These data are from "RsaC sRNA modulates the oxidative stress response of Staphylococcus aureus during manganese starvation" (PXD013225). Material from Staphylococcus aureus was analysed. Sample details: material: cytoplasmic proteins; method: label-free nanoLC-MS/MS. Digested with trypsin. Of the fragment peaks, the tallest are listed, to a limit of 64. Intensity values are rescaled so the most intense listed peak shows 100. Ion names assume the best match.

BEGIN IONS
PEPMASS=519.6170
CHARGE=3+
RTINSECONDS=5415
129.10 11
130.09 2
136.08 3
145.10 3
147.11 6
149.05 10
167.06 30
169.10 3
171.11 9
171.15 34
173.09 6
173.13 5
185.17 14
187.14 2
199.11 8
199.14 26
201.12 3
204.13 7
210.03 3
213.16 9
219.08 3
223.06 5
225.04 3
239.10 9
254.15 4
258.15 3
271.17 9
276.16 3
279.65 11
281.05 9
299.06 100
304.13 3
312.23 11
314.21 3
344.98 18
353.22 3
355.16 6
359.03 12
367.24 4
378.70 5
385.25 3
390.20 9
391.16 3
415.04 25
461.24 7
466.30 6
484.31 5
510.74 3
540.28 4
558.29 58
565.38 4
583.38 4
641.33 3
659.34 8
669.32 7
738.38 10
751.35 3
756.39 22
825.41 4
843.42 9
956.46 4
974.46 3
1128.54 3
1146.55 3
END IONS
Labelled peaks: 147.11 (y1), 204.13 (y2), 390.20 (y4), 461.24 (y5), 558.29 (y6), 279.65 (y6^2), 659.34 (y7), 756.39 (y8), 378.70 (y8^2), 843.42 (y9), 974.46 (y10), 1146.55 (y12), 199.14 (b2), 312.23 (b3), 583.38 (b6), 129.10 (y1-H2O), 130.09 (y1-NH3), 540.28 (y6-H2O), 641.33 (y7-H2O), 738.38 (y8-H2O), 825.41 (y9-H2O), 956.46 (y10-H2O), 1128.54 (y12-H2O), 565.38 (b6-H2O), 171.15 (a2), 145.10 (int(TA-CO)), 169.10 (int(PA)), 171.11 (int(PT-CO)), 173.09 (int(TA)), 173.13 (int(VT-CO)), 185.17 (int(VL-CO)), 199.11 (int(PT)), 201.12 (int(VT)), 213.16 (int(VL)), 219.08 (int(MS)), 304.13 (int(TAM)), 314.21 (int(LVT)), 355.16 (int(PAGE)), 385.25 (int(LVTA)), 391.16 (int(TAMS))
Sequence: VVLVTAMSPTPAGEGK, probability 0.99
Molecular formula: C68H117N17O22S
Theoretical neutral mass: 1555.8280 Da
Mass error: +0.8 ppm
Bonds covered: 12 of 15
Protein's organism: Staphylococcus aureus
Stretches of unproven order: T5-A6, G13-E14